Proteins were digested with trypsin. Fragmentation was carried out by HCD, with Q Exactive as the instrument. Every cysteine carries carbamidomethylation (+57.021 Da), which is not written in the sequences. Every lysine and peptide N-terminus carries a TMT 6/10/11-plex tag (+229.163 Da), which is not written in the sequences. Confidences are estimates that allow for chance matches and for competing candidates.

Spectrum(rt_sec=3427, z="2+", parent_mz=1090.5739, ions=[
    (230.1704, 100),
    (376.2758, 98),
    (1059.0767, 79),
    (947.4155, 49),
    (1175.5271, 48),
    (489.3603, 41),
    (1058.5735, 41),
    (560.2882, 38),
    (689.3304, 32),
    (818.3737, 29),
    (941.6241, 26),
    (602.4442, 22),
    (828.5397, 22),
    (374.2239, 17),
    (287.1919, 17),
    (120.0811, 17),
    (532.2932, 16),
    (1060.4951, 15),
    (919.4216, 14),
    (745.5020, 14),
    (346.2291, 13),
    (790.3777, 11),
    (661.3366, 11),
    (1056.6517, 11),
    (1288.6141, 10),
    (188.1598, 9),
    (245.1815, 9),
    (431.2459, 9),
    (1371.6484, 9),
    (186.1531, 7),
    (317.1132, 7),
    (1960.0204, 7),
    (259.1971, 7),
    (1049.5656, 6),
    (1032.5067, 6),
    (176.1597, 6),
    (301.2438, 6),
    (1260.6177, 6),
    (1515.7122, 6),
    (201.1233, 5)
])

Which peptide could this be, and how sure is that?
GSGEEEEIDIM[Oxidation]E[Methyl]LLK
Probability correct: 90%
Other possibilities: none found

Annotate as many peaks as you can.
230.1704 is tag ion, 259.1971 is a1, 287.1919 is b1, 346.2291 is a2, 374.2239 is b2, 376.2758 is y1, 431.2459 is b3, 489.3603 is y2, 532.2932 is a4, 560.2882 is b4, 602.4442 is y3, 661.3366 is a5, 689.3304 is b5, 745.5020 is y4, 790.3777 is a6, 818.3737 is b6, 828.5397 is y5-CH4SO, 919.4216 is a7, 941.6241 is y6-CH4SO, 947.4155 is b7, 1032.5067 is a8, 1056.6517 is y7-CH4SO, 1058.5735 is prec-CH4SO^2+, 1059.0767 is prec-CH4SO^2+ isotope, 1060.4951 is b8, 1175.5271 is b9, 1260.6177 is a10, 1288.6141 is b10, 1371.6484 is b11-CH4SO

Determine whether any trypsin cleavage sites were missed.
The peptide contains none.

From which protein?
Titin (Ttn, A2ASS6), residues 9458 to 9472.

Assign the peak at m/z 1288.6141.
m/z 1288.6141 is identified as b10, representing the first 10 residues (GSGEEEEIDI), charge 1+.

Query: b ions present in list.
b1, b2, b3, b4, b5, b6, b7, b8, b9 and b10.